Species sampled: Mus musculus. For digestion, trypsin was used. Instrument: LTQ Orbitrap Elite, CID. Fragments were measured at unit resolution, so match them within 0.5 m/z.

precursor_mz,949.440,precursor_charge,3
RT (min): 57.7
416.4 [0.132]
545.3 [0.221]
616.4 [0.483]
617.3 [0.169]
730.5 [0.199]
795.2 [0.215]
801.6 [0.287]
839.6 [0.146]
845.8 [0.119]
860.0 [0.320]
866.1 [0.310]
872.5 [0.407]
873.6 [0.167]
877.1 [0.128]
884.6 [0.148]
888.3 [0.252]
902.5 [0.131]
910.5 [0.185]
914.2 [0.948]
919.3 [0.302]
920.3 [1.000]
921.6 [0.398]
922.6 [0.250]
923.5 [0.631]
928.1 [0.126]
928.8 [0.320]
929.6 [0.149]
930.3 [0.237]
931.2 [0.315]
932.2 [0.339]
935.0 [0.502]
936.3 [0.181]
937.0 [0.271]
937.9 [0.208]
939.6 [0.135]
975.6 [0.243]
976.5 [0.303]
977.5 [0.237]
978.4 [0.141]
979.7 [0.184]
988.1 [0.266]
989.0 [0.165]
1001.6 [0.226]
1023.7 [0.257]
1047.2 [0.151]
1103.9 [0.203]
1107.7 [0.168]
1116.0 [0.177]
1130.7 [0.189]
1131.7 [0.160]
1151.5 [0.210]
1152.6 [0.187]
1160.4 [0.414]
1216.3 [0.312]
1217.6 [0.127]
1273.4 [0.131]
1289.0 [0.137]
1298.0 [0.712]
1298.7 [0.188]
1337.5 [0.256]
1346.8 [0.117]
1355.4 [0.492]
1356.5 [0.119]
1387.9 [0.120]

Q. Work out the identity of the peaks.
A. y3 416.4 | y4 545.3 | y5 616.4 | y5 iso1 617.3 | b11 2+ 730.5 | b12 2+ 795.2 | y6 801.6 | y7 872.5 | y7 iso1 873.6 | b7 910.5 | b14 2+ 923.5 | b15 2+ 988.1 | y8 1001.6 | b16 2+ 1023.7 | y16 2+ 1047.2 | y17 2+ 1103.9 | b17 2+ 1116.0 | y18 2+ 1160.4 | b19 2+ 1216.3 | y19 2+ 1217.6 | y20 2+ 1298.0 | y21 2+ 1355.4 | y11 1387.9

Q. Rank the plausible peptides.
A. HDC[Carbamidomethyl]DLLREQYEEEQEAK[Carbamidomethyl]AELQR, strong, 90%

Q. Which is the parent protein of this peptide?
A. Myosin-4 (Myh4, Q5SX39), residues 1342 to 1363 (other genes whose proteins hold it: 1).

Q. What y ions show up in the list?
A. y3, y4, y5, y6, y7, y8, y11, y16, y17, y18, y19, y20 and y21.

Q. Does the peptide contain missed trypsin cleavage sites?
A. Missed cleavage count: 1; located after R7.

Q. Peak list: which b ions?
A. b7, b11, b12, b14, b15, b16, b17 and b19.